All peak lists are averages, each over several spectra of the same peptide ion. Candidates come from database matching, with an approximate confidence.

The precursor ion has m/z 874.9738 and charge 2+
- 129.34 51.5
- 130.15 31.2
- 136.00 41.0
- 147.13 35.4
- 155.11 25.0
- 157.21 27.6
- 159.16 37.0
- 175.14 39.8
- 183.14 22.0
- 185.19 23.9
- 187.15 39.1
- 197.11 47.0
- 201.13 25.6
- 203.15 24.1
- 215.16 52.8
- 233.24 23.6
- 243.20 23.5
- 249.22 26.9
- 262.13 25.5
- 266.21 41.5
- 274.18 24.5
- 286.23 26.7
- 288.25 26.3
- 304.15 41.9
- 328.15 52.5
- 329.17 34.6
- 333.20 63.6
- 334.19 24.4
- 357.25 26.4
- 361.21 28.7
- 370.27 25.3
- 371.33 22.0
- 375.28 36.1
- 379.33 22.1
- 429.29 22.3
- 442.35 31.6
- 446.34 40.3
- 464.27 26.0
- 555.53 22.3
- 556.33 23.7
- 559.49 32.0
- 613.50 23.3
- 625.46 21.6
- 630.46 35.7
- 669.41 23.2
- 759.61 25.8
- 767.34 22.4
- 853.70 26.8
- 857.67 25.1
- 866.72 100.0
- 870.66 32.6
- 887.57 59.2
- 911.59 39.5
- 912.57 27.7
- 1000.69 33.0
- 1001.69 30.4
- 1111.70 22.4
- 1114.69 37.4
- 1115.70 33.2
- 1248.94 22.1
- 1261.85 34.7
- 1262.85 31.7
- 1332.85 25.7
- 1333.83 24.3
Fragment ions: 147.13 -> y1 +K, 333.20 -> y2 +W, 446.34 -> y3 +I, 559.49 -> y4 +L, 630.46 -> y5 +A, 759.61 -> y6 +E, 887.57 -> y7 +Q, 1000.69 -> y8 +I, 1114.69 -> y9 +N, 1261.85 -> y10 +F, 1332.85 -> y11 +A, 215.16 -> b2 +IT, 429.29 -> y3-NH3, 613.50 -> y5-NH3, 197.11 -> b2-H2O, 328.15 -> b3-H2O, 187.15 -> a2, 159.16 -> imm W, 1115.70 -> y9 isotope, 1262.85 -> y10 isotope, 1333.83 -> y11 isotope
What it could be:
* ITMAAFNIQEALIWK [almost certain]
Mods: none; Formula: C82H129N19O21S; Matched intensity: 38%; Backbone bonds with an ion: 12 of 14

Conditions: The specimen is from Zea mays. Fragmentation = HCD. MS2 resolution: low (0.5 m/z tolerance).